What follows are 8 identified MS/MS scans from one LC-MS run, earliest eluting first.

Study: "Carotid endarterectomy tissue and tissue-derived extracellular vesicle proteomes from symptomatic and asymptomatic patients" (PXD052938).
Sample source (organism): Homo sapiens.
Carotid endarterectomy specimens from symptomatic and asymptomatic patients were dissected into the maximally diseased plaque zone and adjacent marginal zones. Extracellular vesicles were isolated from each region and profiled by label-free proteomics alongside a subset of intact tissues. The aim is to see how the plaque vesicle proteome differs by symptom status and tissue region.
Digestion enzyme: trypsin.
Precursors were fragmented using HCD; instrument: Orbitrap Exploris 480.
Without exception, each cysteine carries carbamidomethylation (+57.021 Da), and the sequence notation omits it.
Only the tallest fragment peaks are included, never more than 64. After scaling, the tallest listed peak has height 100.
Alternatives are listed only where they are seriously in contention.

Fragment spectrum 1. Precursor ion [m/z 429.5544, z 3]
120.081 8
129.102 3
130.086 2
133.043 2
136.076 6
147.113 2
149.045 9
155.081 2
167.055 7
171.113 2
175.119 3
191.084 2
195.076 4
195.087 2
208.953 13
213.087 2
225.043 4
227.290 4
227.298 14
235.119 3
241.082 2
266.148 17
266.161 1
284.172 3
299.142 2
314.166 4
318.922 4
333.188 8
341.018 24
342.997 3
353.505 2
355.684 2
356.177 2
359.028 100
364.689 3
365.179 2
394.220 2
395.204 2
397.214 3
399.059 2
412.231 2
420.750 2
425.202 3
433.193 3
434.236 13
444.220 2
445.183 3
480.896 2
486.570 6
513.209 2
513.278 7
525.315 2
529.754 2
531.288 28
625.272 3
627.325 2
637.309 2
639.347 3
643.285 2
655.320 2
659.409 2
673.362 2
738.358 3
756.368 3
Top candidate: LPHGSYTPTGTR, strong
Precursor mass error: -0.1 ppm
Matched intensity: 26%
Order not shown by the fragments: L1-Y6, G10-T11
Peak identities: 136.076 [Imm-Y] | 175.119 [y1] | 266.148 [y5++] | 333.188 [y3] | 434.236 [y4] | 445.183 [internal HGSY] | 513.278 [y5-H2O] | 529.754 [y10-H2O++] | 531.288 [y5] | 627.325 [a6] | 637.309 [b6-H2O] | 643.285 [internal PHGSYT] | 655.320 [b6] | 738.358 [b7-H2O] | 756.368 [b7]

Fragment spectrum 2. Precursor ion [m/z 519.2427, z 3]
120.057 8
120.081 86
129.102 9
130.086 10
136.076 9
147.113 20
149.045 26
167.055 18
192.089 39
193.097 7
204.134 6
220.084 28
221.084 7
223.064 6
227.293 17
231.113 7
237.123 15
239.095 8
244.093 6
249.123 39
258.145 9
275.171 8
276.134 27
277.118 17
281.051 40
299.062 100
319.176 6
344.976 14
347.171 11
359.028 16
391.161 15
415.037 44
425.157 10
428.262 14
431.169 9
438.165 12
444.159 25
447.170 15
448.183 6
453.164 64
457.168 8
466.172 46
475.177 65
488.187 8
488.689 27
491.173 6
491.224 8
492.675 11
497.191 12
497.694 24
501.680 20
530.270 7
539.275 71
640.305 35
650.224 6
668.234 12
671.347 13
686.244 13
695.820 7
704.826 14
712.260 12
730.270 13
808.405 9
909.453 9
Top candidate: FESDPATHNEPGVR, very strong
Precursor mass error: -0.0 ppm
Matched intensity: 25%
Order not shown by the fragments: S3-D4, P5-A6, N9-E10, P11-R14
Peak identities: 120.081 [Imm-F] | 249.123 [a2] | 277.118 [b2] | 428.262 [y4] | 530.270 [y10-H2O++] | 539.275 [y10++] | 640.305 [y12++] | 671.347 [y6] | 695.820 [y13-H2O++] | 704.826 [y13++] | 808.405 [y7] | 909.453 [y8]

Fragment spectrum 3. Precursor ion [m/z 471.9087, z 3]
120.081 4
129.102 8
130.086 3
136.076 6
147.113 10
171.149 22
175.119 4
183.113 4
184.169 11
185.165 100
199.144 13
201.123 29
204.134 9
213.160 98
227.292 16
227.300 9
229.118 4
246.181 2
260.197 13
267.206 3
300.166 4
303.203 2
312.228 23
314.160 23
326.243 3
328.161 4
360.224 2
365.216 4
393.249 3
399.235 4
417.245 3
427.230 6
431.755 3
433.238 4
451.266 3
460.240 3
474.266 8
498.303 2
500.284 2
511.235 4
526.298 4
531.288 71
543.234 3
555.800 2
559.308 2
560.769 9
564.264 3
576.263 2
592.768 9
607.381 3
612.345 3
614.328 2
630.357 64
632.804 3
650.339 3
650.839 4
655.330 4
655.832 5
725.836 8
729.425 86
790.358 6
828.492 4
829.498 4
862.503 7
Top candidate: NGDQHPSATLFVK, strong
Precursor mass error: -0.4 ppm
Matched intensity: 8%
Order not shown by the fragments: G2-Q4, P6-A8, T9-L10
Peak identities: 120.081 [Imm-F] | 129.102 [y1-H2O] | 130.086 [y1-NH3] | 147.113 [y1] | 246.181 [y2] | 393.249 [y3] | 431.755 [y8++] | 500.284 [y9++] | 511.235 [b10++] | 555.800 [y10-NH3++] | 576.263 [b11-NH3++] | 607.381 [y5] | 650.339 [y12++] | 650.839 [y12++ isotope] | 862.503 [y8]

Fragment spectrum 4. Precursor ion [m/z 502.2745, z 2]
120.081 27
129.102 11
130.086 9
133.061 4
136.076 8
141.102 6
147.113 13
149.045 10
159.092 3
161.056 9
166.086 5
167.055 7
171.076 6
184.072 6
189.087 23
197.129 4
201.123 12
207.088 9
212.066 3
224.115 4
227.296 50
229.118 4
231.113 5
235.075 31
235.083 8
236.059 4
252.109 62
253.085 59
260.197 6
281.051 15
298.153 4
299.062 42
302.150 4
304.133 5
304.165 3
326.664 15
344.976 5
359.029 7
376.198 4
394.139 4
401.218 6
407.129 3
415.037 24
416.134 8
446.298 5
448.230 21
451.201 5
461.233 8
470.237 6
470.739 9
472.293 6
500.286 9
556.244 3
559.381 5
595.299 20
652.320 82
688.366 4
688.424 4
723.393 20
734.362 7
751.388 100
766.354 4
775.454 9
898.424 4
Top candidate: NNSELSVLK, strong
Precursor mass error: -0.1 ppm
Matched intensity: 7%
Order not shown by the fragments: S6-V7
Peak identities: 129.102 [y1-H2O] | 130.086 [y1-NH3] | 147.113 [y1] | 212.066 [b2-NH3] | 260.197 [y2] | 446.298 [y4] | 559.381 [y5] | 688.424 [y6] | 775.454 [y7]
Probable co-eluting peptide: HNPVFGVM(+15.99)S, charge 2, m/z 502.24; its peaks: 252.109 [b2] | 253.085 [y2] | 448.230 [b4] | 556.244 [y5] | 595.299 [b5] | 652.320 [b6] | 751.388 [b7] | 898.424 [b8]

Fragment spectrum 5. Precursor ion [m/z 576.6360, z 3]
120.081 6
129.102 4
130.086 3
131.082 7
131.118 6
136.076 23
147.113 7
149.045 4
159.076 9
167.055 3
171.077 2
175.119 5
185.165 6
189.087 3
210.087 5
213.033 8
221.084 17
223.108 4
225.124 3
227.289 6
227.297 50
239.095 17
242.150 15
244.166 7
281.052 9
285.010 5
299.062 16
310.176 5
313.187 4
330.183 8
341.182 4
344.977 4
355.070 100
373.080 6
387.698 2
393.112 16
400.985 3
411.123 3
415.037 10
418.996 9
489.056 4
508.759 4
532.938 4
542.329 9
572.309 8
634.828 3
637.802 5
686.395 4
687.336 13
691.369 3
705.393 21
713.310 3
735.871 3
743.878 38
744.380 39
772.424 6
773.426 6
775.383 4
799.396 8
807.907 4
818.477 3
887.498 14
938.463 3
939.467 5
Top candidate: IQLVEEELDRAQER, very strong
Precursor mass error: +0.7 ppm
Matched intensity: 23%
Order not shown by the fragments: E7-L8, R10-E13
Peak identities: 175.119 [y1] | 225.124 [b2-NH3] | 242.150 [b2] | 330.183 [y5++] | 387.698 [y6++] | 508.759 [y8++] | 637.802 [y10++] | 687.336 [y11++] | 743.878 [y12++] | 744.380 [y12++ isotope] | 799.396 [y13-NH3++] | 807.907 [y13++]

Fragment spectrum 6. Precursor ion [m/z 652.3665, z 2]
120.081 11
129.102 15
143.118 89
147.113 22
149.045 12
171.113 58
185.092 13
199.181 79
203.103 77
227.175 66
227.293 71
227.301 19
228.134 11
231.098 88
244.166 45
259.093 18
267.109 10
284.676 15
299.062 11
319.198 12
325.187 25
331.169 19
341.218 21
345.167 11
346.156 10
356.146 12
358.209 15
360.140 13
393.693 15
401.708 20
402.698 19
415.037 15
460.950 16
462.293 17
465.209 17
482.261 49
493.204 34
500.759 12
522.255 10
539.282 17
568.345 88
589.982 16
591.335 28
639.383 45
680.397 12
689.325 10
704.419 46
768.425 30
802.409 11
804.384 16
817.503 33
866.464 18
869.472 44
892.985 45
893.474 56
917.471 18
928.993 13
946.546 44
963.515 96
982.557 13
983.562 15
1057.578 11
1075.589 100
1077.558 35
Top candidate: LLNPGEYVVTAK, very strong
Precursor mass error: +0.1 ppm
Matched intensity: 24%
Order not shown by the fragments: G5-E6, Y7-V9, T10-A11
Peak identities: 129.102 [y1-H2O] | 147.113 [y1] | 199.181 [a2] | 227.175 [b2] | 319.198 [y3] | 325.187 [internal LNP] | 341.218 [b3] | 482.261 [y9++] | 539.282 [y10++] | 680.397 [y6] | 866.464 [y8] | 963.515 [y9] | 1077.558 [y10]
Probable co-eluting peptide: VAPEEHPVLLTEAPLNPK, charge 3, m/z 652.03; its peaks: 171.113 [b2] | 244.166 [y2] | 358.209 [y3] | 568.345 [y5] | 639.383 [y6] | 768.425 [y7] | 869.472 [y8] | 982.557 [y9]

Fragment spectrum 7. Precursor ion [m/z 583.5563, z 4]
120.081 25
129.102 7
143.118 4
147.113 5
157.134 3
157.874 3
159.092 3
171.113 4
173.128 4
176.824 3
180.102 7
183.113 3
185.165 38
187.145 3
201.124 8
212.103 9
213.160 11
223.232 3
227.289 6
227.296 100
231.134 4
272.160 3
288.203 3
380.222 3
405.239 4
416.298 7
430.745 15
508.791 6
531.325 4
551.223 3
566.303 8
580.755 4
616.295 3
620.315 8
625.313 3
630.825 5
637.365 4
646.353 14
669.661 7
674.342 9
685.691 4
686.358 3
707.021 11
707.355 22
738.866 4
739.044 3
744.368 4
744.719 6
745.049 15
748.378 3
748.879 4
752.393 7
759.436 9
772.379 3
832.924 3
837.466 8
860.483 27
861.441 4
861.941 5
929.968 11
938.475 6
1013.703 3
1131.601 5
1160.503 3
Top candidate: VLIM(+15.99)HGGLFSEDGVTLDDIRK, very strong
Precursor mass error: +0.9 ppm
Matched intensity: 59%
Order not shown by the fragments: I3-M4, G7-L8, G13-V14, I19-R20
Peak identities: 120.081 [Imm-F] | 129.102 [y1-H2O] | 143.118 [internal GL-CO] | 147.113 [y1] | 171.113 [internal GL] | 173.128 [internal VT-CO] | 183.113 [internal VT-H2O] | 185.165 [a2] | 201.124 [internal VT] | 213.160 [b2] | 380.222 [y6++] | 416.298 [y3] | 430.745 [y7++] | 508.791 [y9++] | 531.325 [y4] | 566.303 [y10++] | 620.315 [y17+++] | 630.825 [y11++] | 646.353 [y5] | 674.342 [y12++] | 707.021 [y19+++] | 707.355 [y19+++ isotope] | 738.866 [y13-H2O++] | 744.719 [y20+++] | 745.049 [y20+++ isotope] | 759.436 [y6] | 832.924 [y15++] | 837.466 [b8] | 860.483 [y7] | 861.441 [y16++] | 861.941 [y16++ isotope] | 929.968 [y17++] | 1131.601 [y10]

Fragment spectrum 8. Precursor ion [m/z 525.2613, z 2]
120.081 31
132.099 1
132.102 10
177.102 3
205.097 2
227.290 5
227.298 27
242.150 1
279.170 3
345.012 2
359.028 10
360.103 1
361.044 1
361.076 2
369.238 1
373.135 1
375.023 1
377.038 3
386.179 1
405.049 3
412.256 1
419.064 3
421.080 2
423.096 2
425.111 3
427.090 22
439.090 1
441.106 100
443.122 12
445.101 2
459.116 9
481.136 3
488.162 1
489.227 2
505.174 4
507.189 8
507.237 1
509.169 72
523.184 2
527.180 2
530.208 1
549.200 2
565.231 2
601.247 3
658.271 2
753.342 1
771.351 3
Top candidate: LQDEDLGFL, strong
Precursor mass error: +0.3 ppm
Matched intensity: 14%
Order not shown by the fragments: L1-Q2, D3-D5, L6-G7
Peak identities: 120.081 [Imm-F] | 132.102 [y1] | 242.150 [b2] | 279.170 [y2] | 601.247 [b5] | 753.342 [b7-H2O] | 771.351 [b7]